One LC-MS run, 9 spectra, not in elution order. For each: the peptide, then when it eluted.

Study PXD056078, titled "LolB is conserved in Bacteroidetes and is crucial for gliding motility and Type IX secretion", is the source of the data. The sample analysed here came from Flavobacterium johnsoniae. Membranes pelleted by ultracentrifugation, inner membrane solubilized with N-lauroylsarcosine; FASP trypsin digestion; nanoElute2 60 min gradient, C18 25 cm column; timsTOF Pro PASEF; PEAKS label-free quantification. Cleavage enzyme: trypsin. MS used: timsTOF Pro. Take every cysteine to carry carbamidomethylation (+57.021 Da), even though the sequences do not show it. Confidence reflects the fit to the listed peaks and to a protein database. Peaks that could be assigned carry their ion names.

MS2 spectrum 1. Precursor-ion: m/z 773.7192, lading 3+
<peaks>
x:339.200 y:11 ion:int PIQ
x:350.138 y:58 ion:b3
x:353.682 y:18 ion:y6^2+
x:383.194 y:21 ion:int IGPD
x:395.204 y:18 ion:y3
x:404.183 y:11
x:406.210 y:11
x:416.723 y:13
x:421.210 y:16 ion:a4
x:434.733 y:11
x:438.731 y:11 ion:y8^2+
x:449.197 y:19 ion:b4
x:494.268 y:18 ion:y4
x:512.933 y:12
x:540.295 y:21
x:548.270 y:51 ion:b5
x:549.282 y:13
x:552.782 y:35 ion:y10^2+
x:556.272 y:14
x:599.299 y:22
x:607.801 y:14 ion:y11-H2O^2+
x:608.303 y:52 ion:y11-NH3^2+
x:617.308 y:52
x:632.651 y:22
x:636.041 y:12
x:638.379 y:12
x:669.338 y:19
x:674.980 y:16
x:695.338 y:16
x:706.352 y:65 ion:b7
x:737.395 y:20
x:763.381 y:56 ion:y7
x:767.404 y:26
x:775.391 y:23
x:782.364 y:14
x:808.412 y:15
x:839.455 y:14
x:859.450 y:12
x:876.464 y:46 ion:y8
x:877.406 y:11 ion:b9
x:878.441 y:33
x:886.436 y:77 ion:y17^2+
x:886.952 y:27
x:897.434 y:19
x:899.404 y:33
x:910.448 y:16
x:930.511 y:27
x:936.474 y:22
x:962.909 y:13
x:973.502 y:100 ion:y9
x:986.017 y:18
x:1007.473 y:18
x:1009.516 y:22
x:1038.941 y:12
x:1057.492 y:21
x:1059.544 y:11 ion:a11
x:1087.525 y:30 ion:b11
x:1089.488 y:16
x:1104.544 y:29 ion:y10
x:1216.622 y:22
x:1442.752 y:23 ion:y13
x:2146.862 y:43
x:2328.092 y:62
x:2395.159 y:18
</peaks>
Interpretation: GYEVVGTGNPIQMPIGPDVYGR
Estimated confidence: 0.99
Elution time: 46.7 minutes

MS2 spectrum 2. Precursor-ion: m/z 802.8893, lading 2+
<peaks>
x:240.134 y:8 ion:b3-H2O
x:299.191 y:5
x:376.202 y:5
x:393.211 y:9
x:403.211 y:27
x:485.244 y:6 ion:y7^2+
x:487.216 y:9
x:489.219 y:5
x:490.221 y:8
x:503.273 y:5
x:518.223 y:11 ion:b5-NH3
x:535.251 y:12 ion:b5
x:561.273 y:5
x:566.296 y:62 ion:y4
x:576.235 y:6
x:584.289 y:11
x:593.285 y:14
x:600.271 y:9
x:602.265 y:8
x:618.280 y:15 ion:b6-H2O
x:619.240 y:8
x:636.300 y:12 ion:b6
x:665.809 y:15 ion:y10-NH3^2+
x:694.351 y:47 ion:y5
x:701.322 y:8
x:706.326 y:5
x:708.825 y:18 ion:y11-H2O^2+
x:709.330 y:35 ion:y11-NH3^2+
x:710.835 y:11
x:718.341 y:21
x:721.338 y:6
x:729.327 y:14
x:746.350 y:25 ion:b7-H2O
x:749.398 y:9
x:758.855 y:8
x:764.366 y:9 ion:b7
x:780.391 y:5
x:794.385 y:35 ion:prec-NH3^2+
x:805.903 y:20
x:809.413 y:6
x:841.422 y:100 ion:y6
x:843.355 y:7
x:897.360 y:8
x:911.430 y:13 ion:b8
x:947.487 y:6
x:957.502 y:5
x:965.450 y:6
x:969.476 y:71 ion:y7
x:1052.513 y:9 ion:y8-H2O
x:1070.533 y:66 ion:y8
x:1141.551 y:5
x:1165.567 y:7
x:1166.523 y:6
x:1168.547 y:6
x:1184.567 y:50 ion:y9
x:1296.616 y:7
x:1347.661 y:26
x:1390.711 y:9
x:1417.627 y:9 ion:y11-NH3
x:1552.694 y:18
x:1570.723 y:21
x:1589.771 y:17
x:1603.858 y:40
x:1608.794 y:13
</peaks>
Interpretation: GLSYNTQFQYEVR
Estimated confidence: 0.99
Elution time: 33.9 minutes

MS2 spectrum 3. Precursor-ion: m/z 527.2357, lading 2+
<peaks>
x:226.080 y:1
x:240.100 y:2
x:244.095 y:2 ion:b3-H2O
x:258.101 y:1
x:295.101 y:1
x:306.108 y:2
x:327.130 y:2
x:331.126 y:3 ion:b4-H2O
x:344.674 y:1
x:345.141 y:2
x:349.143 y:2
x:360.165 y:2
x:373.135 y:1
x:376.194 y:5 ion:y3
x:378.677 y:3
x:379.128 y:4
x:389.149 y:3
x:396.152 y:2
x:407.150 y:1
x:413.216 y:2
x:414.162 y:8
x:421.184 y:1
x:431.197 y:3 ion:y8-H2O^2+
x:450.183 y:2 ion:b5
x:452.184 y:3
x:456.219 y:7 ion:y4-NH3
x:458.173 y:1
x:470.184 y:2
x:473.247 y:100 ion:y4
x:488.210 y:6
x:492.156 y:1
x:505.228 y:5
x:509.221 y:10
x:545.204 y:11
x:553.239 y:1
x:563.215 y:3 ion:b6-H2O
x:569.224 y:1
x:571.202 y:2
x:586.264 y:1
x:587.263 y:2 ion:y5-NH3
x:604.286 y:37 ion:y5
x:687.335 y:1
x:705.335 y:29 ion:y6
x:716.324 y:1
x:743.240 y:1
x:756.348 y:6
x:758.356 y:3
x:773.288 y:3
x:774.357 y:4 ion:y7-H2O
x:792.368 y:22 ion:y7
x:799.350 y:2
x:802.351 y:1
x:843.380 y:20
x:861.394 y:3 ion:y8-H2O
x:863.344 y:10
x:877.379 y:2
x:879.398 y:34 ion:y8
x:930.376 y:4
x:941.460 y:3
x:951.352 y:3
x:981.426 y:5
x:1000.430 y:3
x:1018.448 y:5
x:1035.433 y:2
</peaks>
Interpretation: SSSSTMPSNR
Estimated confidence: 0.99
Elution time: 7.9 minutes

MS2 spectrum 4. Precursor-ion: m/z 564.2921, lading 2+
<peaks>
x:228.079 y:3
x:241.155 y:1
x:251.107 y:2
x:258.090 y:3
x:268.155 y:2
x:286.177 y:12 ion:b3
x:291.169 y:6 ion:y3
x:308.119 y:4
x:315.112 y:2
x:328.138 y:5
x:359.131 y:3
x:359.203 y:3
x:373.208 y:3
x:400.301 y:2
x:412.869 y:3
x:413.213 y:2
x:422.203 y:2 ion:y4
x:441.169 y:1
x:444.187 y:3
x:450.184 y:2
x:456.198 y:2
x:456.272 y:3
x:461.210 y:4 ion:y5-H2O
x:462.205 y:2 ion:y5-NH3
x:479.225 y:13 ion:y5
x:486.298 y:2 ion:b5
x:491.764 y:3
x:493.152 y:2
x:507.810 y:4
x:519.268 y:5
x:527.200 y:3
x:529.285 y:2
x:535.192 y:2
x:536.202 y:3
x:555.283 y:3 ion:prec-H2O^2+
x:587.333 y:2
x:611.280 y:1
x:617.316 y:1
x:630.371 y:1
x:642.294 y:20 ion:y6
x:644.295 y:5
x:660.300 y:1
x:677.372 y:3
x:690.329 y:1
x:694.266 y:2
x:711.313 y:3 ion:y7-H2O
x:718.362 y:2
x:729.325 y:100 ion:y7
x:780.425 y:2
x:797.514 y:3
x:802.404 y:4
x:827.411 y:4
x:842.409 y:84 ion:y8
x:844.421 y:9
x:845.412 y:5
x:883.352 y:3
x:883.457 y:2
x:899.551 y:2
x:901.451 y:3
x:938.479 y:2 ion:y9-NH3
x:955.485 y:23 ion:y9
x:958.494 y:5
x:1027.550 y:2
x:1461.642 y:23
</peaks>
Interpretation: TALLSYGMSGK
Estimated confidence: 0.99
Elution time: 31.3 minutes

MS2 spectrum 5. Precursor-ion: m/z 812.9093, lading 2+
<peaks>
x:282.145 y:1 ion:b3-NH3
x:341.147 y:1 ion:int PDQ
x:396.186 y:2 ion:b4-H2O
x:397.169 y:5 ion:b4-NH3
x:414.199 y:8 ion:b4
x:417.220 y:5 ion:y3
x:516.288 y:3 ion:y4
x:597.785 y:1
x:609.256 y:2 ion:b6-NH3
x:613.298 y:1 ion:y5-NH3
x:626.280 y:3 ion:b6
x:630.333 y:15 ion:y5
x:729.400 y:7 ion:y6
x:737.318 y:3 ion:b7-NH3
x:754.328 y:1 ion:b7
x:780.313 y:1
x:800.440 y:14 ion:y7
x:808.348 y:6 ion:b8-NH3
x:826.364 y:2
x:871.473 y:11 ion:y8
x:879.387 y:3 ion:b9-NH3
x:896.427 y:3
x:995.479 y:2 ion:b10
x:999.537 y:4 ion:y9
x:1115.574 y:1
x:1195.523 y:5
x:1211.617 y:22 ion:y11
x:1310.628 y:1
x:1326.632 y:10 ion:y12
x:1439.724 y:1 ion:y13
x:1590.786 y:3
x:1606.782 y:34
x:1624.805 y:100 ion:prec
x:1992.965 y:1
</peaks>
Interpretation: QGIDPDQAAVNVQNR
Estimated confidence: 0.99
Elution time: 24.7 minutes

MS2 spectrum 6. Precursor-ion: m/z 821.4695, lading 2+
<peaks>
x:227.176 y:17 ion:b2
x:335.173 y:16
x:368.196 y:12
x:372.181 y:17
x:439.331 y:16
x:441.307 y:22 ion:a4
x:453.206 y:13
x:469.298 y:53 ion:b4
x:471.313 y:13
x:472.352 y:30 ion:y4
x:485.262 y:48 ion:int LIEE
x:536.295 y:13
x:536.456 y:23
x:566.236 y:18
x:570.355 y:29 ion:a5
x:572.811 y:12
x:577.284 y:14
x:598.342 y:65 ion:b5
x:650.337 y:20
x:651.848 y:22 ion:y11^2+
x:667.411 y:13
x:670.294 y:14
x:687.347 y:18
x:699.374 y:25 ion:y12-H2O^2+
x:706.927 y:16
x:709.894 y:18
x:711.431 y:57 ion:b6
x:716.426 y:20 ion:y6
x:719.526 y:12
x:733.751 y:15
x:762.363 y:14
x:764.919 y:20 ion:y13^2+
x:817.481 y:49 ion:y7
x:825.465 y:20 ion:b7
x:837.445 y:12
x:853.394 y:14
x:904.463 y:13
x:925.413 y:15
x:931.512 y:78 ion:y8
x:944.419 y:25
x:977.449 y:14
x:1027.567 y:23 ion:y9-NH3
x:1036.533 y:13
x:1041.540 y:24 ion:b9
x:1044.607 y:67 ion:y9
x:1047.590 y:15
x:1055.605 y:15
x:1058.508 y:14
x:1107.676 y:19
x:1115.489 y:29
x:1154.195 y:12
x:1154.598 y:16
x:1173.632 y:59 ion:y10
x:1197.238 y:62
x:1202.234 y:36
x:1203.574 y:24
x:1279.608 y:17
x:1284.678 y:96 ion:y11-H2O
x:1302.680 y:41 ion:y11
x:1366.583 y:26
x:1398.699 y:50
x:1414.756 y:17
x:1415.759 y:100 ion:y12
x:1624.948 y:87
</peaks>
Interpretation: LLIEELNTDEIIVK
Estimated confidence: 0.99
Elution time: 48.4 minutes

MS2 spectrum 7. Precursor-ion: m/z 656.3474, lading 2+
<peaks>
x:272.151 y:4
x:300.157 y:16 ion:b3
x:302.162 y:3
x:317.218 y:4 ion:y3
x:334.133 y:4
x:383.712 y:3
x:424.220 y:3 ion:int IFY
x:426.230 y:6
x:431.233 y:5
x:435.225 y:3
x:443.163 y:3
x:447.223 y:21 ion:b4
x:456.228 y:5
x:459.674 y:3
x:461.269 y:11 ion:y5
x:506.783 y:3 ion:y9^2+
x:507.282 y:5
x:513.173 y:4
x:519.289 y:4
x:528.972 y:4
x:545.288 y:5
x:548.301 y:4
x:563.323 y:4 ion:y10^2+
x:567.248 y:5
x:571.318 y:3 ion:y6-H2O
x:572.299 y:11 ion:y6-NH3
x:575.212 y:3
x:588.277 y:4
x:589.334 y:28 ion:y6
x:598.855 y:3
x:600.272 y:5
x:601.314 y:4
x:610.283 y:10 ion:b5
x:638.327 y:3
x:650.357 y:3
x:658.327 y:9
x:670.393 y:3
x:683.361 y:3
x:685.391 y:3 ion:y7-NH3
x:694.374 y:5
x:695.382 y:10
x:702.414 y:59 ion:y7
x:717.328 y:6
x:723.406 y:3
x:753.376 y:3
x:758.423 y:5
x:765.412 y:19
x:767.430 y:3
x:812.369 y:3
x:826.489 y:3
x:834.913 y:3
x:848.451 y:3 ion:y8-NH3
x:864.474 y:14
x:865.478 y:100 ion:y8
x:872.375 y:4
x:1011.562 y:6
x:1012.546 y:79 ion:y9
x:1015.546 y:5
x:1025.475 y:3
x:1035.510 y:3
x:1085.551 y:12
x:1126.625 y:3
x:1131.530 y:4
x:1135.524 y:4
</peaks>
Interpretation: DAIFYLQGSGIK
Estimated confidence: 0.99
Elution time: 41.4 minutes

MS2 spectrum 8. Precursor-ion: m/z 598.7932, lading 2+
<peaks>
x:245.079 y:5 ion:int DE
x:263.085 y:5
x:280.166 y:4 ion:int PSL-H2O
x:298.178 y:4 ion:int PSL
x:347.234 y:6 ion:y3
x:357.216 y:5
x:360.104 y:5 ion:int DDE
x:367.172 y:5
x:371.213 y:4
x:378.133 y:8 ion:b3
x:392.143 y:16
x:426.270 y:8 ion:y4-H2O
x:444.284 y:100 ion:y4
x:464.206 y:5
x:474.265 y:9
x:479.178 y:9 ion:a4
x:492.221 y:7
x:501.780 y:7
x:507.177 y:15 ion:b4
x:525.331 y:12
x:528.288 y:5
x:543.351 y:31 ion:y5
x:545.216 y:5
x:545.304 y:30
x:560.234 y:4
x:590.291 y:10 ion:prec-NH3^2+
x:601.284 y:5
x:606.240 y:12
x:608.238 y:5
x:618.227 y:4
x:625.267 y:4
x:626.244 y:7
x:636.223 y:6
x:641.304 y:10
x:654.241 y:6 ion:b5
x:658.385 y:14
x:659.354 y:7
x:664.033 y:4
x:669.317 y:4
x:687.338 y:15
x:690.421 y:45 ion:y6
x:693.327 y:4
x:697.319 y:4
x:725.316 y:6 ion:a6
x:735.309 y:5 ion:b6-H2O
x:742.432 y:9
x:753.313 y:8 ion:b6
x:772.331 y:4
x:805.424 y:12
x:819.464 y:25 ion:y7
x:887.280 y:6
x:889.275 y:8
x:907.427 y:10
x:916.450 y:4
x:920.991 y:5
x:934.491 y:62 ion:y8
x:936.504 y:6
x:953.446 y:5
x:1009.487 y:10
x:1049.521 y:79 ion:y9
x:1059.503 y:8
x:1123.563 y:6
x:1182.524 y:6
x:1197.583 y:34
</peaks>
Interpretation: FDDEFVPSLK
Estimated confidence: 0.99
Elution time: 39.6 minutes

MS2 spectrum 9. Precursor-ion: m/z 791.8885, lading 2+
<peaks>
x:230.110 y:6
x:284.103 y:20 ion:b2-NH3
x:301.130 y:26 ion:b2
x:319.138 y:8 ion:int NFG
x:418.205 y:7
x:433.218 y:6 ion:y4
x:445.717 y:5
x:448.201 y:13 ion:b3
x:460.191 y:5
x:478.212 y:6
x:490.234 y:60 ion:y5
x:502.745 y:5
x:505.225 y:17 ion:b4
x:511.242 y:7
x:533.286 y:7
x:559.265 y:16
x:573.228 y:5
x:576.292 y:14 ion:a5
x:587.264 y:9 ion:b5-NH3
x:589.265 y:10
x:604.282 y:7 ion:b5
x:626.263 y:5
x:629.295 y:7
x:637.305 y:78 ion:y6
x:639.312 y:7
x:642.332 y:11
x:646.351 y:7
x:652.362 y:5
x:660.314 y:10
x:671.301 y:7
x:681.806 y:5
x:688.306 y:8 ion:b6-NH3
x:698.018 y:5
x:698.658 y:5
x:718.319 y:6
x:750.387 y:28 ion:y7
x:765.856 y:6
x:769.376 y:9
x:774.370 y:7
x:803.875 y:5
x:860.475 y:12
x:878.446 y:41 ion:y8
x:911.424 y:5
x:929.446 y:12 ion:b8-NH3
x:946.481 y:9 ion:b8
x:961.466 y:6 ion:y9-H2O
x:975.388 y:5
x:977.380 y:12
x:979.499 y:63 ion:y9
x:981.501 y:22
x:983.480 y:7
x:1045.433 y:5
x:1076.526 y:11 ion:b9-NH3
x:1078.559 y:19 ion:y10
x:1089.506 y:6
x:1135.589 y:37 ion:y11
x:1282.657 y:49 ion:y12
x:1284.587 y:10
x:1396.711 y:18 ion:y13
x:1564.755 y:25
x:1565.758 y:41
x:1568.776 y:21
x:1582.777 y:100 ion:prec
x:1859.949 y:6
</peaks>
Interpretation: WNFGVTQIFGSGNR
Estimated confidence: 0.99
Elution time: 49.3 minutes